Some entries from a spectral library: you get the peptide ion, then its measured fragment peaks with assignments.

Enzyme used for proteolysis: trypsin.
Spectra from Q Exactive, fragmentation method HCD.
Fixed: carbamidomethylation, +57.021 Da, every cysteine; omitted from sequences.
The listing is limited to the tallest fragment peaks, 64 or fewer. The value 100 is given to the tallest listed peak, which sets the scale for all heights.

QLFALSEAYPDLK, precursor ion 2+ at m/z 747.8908
120.081 | 69.29% <immonium F> / 129.102 | 26.86% <y1-H2O> / 136.076 | 13.54% <immonium Y>
143.118 | 57.76% / 147.113 | 16.09% <y1> / 157.133 | 22.63%
175.119 | 26.12% / 176.107 | 12.38% / 185.128 | 27.49%
186.088 | 10.83% / 196.144 | 14.98% / 197.128 | 21.90%
201.124 | 11.01% / 214.155 | 39.65% <a2> / 217.118 | 14.12%
221.129 | 20.51% / 224.138 | 11.14% <b2-H2O> / 229.154 | 20.61%
231.113 | 41.46% / 242.150 | 26.93% <b2> / 245.113 | 19.82%
249.123 | 18.05% / 260.197 | 39.33% <y2> / 286.176 | 9.82%
302.150 | 79.59% / 320.160 | 34.25% / 372.192 | 30.71% <b3-NH3>
373.187 | 12.19% / 389.221 | 12.87% <b3> / 405.252 | 11.69%
443.230 | 33.08% <b4-NH3> / 472.277 | 57.57% <y4> / 490.283 | 14.89%
510.256 | 15.26% / 605.306 | 12.46% / 627.332 | 10.22%
631.313 | 12.02% / 675.342 | 16.26% / 705.370 | 14.58%
718.390 | 17.60% / 728.388 | 11.78% / 730.365 | 10.61%
732.371 | 13.16% / 738.890 | 27.27% <precursor-H2O++> / 831.434 | 31.45%
835.421 | 17.38% <y7> / 847.436 | 12.34% / 904.455 | 51.46%
922.451 | 47.90% <y8> / 931.519 | 11.35% / 991.486 | 97.07%
1035.535 | 19.37% <y9> / 1036.548 | 21.42% / 1062.525 | 100.00%
1106.574 | 19.62% <y10> / 1107.588 | 22.39% / 1133.592 | 10.69%
1175.608 | 24.56% / 1236.647 | 19.01% / 1237.632 | 14.77%
1246.643 | 21.66% / 1253.641 | 28.81% <y11> / 1254.628 | 12.66%
1323.667 | 10.39%
ID confidence: high, 90%

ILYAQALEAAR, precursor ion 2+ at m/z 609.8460
86.097 | 100.00% <immonium L/I> / 96.773 | 9.21% / 101.071 | 10.41% <immonium Q>
102.055 | 3.38% <immonium E> / 110.281 | 3.22% / 120.081 | 8.73%
129.102 | 8.18% / 130.087 | 4.35% / 136.076 | 75.88% <immonium Y>
143.118 | 7.89% / 147.113 | 7.48% / 171.113 | 3.73%
175.119 | 13.38% <y1> / 185.128 | 4.61% <int(AL)> / 187.144 | 22.12%
199.180 | 62.40% <a2> / 200.103 | 4.04% <int(AQ)> / 207.112 | 9.88% <int(YA-CO)>
215.139 | 13.13% / 227.175 | 49.88% <b2> / 235.108 | 6.59% <int(YA)>
235.118 | 7.65% / 249.159 | 37.18% / 277.154 | 18.21%
286.175 | 4.05% / 303.177 | 4.83% / 317.144 | 3.56%
317.192 | 8.20% <y3> / 345.218 | 4.72% / 348.194 | 6.46% <int(LYA)>
360.192 | 5.55% / 363.166 | 8.15% <int(YAQ)> / 370.706 | 6.37% <y7-H2O++>
378.203 | 3.87% / 379.710 | 3.95% <y7++> / 390.238 | 11.85% <b3>
434.206 | 4.85% <int(YAQA)> / 446.234 | 11.37% <y4> / 460.788 | 3.35%
461.279 | 5.48% <b4> / 496.761 | 4.11% <y9++> / 509.313 | 7.42%
559.319 | 22.63% <y5> / 614.325 | 8.66% / 618.335 | 4.48%
630.356 | 40.45% <y6> / 632.295 | 7.07% / 667.820 | 12.87%
670.425 | 17.32% / 724.358 | 4.57% / 741.395 | 7.61% <y7-NH3>
743.436 | 3.70% / 758.414 | 36.96% <y7> / 762.397 | 3.42%
774.885 | 12.12% / 783.508 | 5.94% / 807.374 | 3.21%
829.452 | 46.53% <y8> / 976.448 | 8.37% / 992.515 | 66.02% <y9>
1075.501 | 3.26% / 1105.595 | 5.88% <y10> / 1162.542 | 5.88%
1263.590 | 4.76%
ID confidence: very high, 99%

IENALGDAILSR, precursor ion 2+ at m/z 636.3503
93.833 | 2.53% / 96.776 | 4.60% / 102.055 | 3.27% <immonium E>
104.053 | 8.84% / 120.081 | 6.27% / 129.103 | 4.04%
136.076 | 6.48% / 143.118 | 6.87% <int(LG-CO)> / 146.063 | 3.01%
147.113 | 3.22% / 158.092 | 6.37% <y1-NH3> / 171.113 | 2.91% <int(LG)>
175.119 | 8.90% <y1> / 182.045 | 4.79% / 186.087 | 9.92% <int(NA)>
187.144 | 4.00% / 191.085 | 5.44% / 201.069 | 4.40%
215.139 | 32.54% <a2> / 219.079 | 7.01% / 226.081 | 2.92% <int(EN-H2O)>
233.164 | 2.53% / 243.134 | 30.88% <b2> / 244.093 | 4.50% <int(EN)>
249.160 | 3.15% / 262.150 | 7.86% <y2> / 263.069 | 3.09%
297.120 | 4.46% <int(ENA-H2O)> / 299.171 | 9.03% <int(NAL)> / 300.134 | 5.61%
315.130 | 12.57% <int(ENA)> / 318.147 | 2.72% / 333.192 | 3.99%
343.125 | 7.03% / 357.176 | 24.43% <b3> / 375.234 | 7.95% <y3>
382.209 | 2.79% / 383.192 | 5.36% / 400.218 | 7.23% <a4>
410.204 | 2.96% <b4-H2O> / 411.187 | 4.62% <b4-NH3> / 428.214 | 26.22% <b4>
474.304 | 5.68% / 496.278 | 7.31% / 513.302 | 5.11% <a5>
524.268 | 2.94% <b5-NH3> / 541.296 | 3.13% <b5> / 545.340 | 18.33%
655.325 | 2.49% / 674.380 | 11.96% <y6> / 713.392 | 2.67% <y7-H2O>
731.404 | 100.00% <y7> / 753.356 | 5.09% / 844.487 | 46.26% <y8>
882.398 | 4.64% / 915.524 | 19.27% <y9> / 953.434 | 10.63%
1029.568 | 33.47% <y10> / 1052.493 | 3.25% / 1139.519 | 2.86%
1140.547 | 2.83% / 1141.575 | 2.59% <y11-NH3> / 1158.611 | 5.05% <y11>
1169.570 | 4.62%
ID confidence: very high, 99%

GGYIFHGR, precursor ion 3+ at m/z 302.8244
63.905 | 3.59% / 70.066 | 7.93% / 72.082 | 45.78%
75.056 | 41.28% / 84.045 | 3.03% / 84.081 | 8.50%
86.097 | 73.14% <immonium L/I> / 87.056 | 17.29% <a2> / 89.060 | 3.93%
96.774 | 3.02% / 101.071 | 9.16% / 102.055 | 3.59%
102.092 | 4.64% / 110.072 | 3.48% <immonium H> / 114.055 | 4.01%
115.050 | 9.27% <b2> / 120.081 | 31.74% <immonium F> / 124.112 | 2.74%
129.102 | 9.19% / 130.086 | 5.14% / 132.102 | 17.44%
136.076 | 46.92% <immonium Y> / 143.118 | 75.44% / 144.011 | 4.67%
145.043 | 5.54% / 147.113 | 12.93% / 155.118 | 5.56%
157.133 | 3.89% / 161.038 | 44.97% / 170.118 | 6.00%
171.113 | 100.00% / 173.038 | 3.72% / 173.128 | 2.74%
175.119 | 12.63% <y1> / 185.103 | 14.16% <y3++> / 190.064 | 96.39%
191.118 | 22.72% / 193.097 | 17.14% / 201.123 | 21.52%
203.139 | 49.39% / 204.134 | 9.39% / 232.140 | 9.26% <y2>
233.165 | 6.34% / 249.160 | 11.47% / 258.127 | 7.16%
258.637 | 11.79% <y4++> / 260.196 | 5.97% / 268.166 | 2.94%
276.134 | 5.40% / 285.128 | 3.19% / 285.182 | 8.16%
286.150 | 3.13% / 315.179 | 13.22% <y5++> / 369.198 | 18.26% <y3>
370.245 | 7.56% / 371.229 | 11.08% / 374.242 | 5.81%
375.242 | 10.55% / 388.255 | 7.62% / 395.720 | 3.27%
396.221 | 15.43% / 516.267 | 23.78% <y4> / 535.325 | 11.15%
629.353 | 3.03% <y5>
ID confidence: very high, 99%